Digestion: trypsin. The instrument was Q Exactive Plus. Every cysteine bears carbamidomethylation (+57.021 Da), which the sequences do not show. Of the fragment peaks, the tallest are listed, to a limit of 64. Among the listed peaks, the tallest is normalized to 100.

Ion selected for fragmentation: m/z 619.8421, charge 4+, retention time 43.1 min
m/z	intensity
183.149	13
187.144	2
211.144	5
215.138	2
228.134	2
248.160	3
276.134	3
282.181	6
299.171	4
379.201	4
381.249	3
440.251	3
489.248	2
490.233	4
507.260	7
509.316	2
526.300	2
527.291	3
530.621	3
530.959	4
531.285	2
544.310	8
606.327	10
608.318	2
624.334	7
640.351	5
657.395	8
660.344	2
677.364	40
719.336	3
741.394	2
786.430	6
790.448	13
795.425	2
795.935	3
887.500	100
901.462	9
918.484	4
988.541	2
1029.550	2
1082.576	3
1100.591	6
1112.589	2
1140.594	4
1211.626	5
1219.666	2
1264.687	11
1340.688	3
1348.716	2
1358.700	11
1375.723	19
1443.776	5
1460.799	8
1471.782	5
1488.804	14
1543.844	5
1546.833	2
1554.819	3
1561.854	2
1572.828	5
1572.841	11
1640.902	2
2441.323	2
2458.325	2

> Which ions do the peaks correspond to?
248.16: y2 +TK, 379.20: y3 +M, 507.26: y4 +Q, 606.33: y5 +V, 677.36: y6 +A, 790.45: y7 +I, 887.50: y8 +P, 988.54: y9 +T, 544.31: b5, 657.40: b6 +L, 786.43: b7 +E, 901.46: b8 +D, 1029.55: b9 +K, 1100.59: b10 +A, 624.33: b11^2 +F, 1375.72: b12 +Q, 1488.80: b13 +L, 795.43: b14^2 +T, 530.62: b14^3, 489.25: y4-H2O, 490.23: y4-NH3, 660.34: y6-NH3, 440.25: b4-NH3, 526.30: b5-H2O, 1082.58: b10-H2O, 1358.70: b12-NH3, 1471.78: b13-NH3, 1572.83: b14-NH3, 1460.80: a13, 183.15: internal PI-CO, 187.14: internal TL-CO, 211.14: internal PI, 215.14: internal TL, 228.13: internal LN, 276.13: internal FQ, 282.18: internal PIA, 299.17: internal AVQ, 381.25: internal PIAV, 640.35: internal PIAVQM, 530.96: b14^3 13C

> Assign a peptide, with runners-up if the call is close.
KTLNSLEDKAFQLTPIAVQMTK (confidence 99%)

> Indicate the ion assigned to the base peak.
Identity of m/z 887.500: y8 - the last 8 residues (PIAVQMTK), charge 1+.